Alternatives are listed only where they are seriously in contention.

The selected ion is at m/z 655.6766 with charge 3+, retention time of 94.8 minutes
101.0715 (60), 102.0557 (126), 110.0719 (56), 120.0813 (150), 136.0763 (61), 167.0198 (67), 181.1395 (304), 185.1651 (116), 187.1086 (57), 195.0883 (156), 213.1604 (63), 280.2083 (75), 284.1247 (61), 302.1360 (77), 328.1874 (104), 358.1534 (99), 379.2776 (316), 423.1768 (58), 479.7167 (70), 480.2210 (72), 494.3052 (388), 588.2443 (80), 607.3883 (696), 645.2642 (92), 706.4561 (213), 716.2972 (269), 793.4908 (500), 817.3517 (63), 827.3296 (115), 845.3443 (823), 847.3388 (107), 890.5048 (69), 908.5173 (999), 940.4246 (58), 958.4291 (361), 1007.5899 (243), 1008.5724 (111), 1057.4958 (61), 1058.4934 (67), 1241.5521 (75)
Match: GHYTEGAELVDSVLDVVR[+6.0201] - 0.99
Precursor mass error: +6.8 ppm
Intensity explained: 93%
Neutral mass: 1964.008 Da
Order not shown by the fragments: G1-H2, T4-E5
Annotated peaks: 908.5173 (y(8)), 845.3443 (b(8)), 607.3883 (y(5)), 793.4908 (y(7)), 494.3052 (y(4)), 958.4291 (b(9)), 379.2776 (y(3)), 181.1395 (y(1)), 716.2972 (b(7)), 1007.5899 (y(9)), 706.4561 (y(6)), 195.0883 (b(2)), 102.0557 (imm(E)), 185.1651 (internal LV-CO), 827.3296 (b(8)-H2O), 328.1874 (internal LVD), 358.1534 (b(3)), 645.2642 (b(6)), 588.2443 (b(5)), 302.1360 (internal VDS), 280.2083 (y(2)), 1241.5521 (b(12)-H2O), 480.2210 (b(9)++ isotope), 479.7167 (b(9)++), 890.5048 (y(8)-H2O), 1058.4934 (b(10) isotope), 213.1604 (internal LV), 817.3517 (a(8)), 284.1247 (internal VDS-H2O), 1057.4958 (b(10)), 136.0763 (imm(Y)), 940.4246 (b(9)-H2O), 423.1768 (b(8)++), 187.1086 (internal SV), 110.0719 (imm(H))

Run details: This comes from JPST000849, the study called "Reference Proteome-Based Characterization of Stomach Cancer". Organism of origin: Homo sapiens. Recorded for this sample: strain: SNU-16; material: cells; health: stomach cancer; fraction: fraction 6. Proteins were proteolysed with trypsin. Instrument: Q Exactive; fragmentation: HCD.